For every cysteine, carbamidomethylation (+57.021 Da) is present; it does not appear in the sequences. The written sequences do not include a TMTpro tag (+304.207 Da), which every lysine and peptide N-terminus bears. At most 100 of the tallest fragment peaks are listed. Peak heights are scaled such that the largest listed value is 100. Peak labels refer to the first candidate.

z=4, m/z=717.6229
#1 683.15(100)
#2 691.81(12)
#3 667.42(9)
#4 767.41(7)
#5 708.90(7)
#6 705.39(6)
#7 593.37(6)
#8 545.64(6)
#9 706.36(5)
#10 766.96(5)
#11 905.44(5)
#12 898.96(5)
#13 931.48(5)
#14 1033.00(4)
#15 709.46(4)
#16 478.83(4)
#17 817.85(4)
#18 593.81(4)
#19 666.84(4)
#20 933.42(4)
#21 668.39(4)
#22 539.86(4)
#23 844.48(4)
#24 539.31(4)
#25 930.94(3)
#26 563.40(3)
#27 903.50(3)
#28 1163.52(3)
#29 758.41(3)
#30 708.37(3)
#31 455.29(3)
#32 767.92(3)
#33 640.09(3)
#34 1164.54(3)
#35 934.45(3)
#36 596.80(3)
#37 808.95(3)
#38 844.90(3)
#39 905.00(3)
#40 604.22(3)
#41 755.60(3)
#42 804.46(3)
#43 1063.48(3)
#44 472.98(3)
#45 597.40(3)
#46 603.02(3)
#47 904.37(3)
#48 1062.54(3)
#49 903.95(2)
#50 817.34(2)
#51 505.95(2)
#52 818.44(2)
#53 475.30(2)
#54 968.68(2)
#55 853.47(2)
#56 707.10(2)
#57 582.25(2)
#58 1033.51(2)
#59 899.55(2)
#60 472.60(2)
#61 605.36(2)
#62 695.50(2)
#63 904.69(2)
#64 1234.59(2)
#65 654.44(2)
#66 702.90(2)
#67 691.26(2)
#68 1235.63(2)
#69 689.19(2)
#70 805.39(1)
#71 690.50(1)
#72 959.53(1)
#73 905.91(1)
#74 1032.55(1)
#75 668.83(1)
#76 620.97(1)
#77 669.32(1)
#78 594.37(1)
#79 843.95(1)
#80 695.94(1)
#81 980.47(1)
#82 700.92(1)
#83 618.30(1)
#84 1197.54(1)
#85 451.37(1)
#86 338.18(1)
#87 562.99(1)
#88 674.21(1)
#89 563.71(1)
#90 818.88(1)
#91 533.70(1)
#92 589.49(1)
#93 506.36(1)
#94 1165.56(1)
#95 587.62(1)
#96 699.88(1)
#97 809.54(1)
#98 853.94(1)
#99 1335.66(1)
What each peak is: y3 = 475.30, y4 = 604.22, y5 = 705.39, y6 = 804.46, y7 = 933.42, y8 = 1062.54, y9 = 1163.52, y17(3+) = 691.81, b11(2+) = 903.50, y6+i = 805.39, y9+i = 1164.54
Candidate peptides: {"GKDFEFTVTATEEVTEHYR": 0.99}
Modifications: only the fixed ones
Monoisotopic mass: 2866.4634 Da
Precursor error: -0.3 ppm
Explained intensity: 12%
Bond coverage: 8 of 18
Taxon: Streptomyces formicae
Order taken from the database: G1-K2, D3-A10, H17-R19

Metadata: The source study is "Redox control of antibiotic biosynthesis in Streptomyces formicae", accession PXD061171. Species: Streptomyces formicae. Sample conditions: material: whole-cell biomass; medium: SFM agar; time: 5 days growth. The proteins underwent trypsin digestion. Recorded with CID fragmentation (instrument: Orbitrap Eclipse). MS2 resolution: low (0.5 m/z tolerance).